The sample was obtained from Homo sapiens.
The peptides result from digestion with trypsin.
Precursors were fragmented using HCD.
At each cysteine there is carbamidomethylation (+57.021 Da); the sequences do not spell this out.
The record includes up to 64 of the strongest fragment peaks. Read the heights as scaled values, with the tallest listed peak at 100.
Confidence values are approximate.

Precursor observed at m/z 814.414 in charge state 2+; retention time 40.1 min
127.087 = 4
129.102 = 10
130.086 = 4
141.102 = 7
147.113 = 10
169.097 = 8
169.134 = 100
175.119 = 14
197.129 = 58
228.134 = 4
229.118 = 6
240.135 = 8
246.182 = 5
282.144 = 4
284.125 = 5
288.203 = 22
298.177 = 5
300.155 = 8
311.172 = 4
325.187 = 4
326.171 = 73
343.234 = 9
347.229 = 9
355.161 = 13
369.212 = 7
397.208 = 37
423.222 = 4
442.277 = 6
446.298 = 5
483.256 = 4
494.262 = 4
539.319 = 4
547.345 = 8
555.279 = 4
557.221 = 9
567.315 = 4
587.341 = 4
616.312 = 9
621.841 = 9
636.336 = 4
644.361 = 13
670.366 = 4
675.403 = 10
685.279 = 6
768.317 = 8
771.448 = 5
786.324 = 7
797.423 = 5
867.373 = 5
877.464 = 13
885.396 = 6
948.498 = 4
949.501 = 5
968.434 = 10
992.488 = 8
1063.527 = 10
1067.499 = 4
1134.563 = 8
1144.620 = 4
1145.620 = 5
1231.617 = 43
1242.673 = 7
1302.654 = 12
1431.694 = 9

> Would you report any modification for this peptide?
Yes. Mods: deamidation on N8.

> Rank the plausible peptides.
#1 PVEAPAAN(+0.98)SDQTVTVK: 0.99

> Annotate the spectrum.
| m/z | ion |
|---|---|
| 129.10 | y1-H2O |
| 130.09 | y1-NH3 |
| 141.10 | AP-CO internal |
| 147.11 | y1 |
| 169.10 | AP internal |
| 169.13 | a2 |
| 197.13 | b2 |
| 229.12 | VE internal |
| 240.14 | APA internal |
| 246.18 | y2 |
| 282.14 | VEA-H2O internal |
| 298.18 | a3 |
| 300.16 | VEA internal |
| 311.17 | APAA internal |
| 326.17 | b3 |
| 347.23 | y3 |
| 355.16 | PAAN(+0.98) internal |
| 369.21 | a4 |
| 397.21 | b4 |
| 446.30 | y4 |
| 494.26 | b5 |
| 547.35 | y5 |
| 557.22 | PAAN(+0.98)SD internal |
| 616.31 | y12^2+ |
| 636.34 | b7 |
| 675.40 | y6 |
| 877.46 | y8 |
| 992.49 | y9 |
| 1063.53 | y10 |
| 1134.56 | y11 |
| 1231.62 | y12 |
| 1302.65 | y13 |
| 1431.69 | y14 |

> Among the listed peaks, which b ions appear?
b2, b3, b4, b5 and b7.

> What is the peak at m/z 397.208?
Identity of m/z 397.208: b4 - the first 4 residues (PVEA), charge 1+.

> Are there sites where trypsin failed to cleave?
There are none.